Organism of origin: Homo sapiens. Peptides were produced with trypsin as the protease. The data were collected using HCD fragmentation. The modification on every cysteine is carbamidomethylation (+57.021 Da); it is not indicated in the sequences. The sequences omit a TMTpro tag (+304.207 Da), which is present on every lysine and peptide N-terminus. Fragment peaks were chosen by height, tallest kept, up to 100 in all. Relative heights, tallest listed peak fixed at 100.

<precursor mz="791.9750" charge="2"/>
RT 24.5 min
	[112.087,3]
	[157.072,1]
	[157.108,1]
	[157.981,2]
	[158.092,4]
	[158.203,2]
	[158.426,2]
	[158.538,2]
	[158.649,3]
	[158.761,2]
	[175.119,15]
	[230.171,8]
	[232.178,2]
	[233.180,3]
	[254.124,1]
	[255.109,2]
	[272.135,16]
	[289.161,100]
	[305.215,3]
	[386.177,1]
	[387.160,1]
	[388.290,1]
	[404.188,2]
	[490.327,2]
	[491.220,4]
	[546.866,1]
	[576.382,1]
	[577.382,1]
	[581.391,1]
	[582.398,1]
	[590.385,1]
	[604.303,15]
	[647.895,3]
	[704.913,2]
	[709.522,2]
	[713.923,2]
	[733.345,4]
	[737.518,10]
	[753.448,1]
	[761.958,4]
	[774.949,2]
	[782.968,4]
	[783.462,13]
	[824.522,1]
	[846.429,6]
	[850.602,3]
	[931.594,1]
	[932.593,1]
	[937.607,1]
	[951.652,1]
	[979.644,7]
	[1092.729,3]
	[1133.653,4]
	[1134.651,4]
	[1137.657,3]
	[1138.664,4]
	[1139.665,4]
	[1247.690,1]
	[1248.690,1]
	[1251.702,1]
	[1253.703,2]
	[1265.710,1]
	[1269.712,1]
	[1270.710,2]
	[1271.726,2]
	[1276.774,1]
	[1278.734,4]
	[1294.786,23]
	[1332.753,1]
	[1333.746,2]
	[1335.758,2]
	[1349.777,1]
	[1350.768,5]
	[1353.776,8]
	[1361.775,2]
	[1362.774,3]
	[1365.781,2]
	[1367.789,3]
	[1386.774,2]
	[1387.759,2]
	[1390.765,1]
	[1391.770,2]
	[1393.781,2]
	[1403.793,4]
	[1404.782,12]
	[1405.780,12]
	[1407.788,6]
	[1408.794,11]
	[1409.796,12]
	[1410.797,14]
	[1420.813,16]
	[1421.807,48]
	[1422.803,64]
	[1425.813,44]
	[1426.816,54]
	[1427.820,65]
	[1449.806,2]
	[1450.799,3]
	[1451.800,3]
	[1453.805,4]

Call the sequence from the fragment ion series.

The precursor sits at m/z 791.9750 with charge 2+, so the neutral mass is 1581.935 Da.

y ions: C-terminus first, starting mass water plus a proton (19.018):
y1 175.119: +156.101 = R
y2 289.161: +114.042 = N
y3 404.188: +115.027 = D
y4 491.220: +87.032 = S
y5 604.303: +113.083 = L/I
y6 733.345: +129.042 = E
y7 846.429: +113.084 = L/I
Delta mass, final y ion to intact peptide (MH+): 736.51 = K(+304.21) with the terminal +304.21

The b series goes from the N-terminus, and its starting value is a proton (1.007):
b1 737.518: +736.511 = K(+304.21) with the terminal +304.21
b2 850.602: +113.084 = L/I
b3 979.644: +129.042 = E
b4 1092.729: +113.085 = L/I
b6 1294.786: +202.057 = possibly D + S (order not shown)
MH+ less water exceeds the last b ion by 270.15, corresponding to possibly N + R (order not shown)

Peptide match KLELSDNR; calc. mass 1581.934 Da. The ladders do not distinguish L from I.

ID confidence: 0.99
Fragment annotation:
112.087  immonium R-NH3
157.108  y1-H2O
158.092  y1-NH3
175.119  y1
272.135  y2-NH3
289.161  y2
305.215  intact tag
386.177  y3-H2O
387.160  y3-NH3
404.188  y3
491.220  y4
546.866  b4 2+
590.385  b5 2+
604.303  y5
647.895  b6 2+
704.913  b7 2+
709.522  a1
733.345  y6
737.518  b1
782.968  parent-H2O 2+
783.462  parent-NH3 2+
846.429  y7
850.602  b2
951.652  a3
979.644  b3
1092.729  b4
1276.774  b6-H2O
1294.786  b6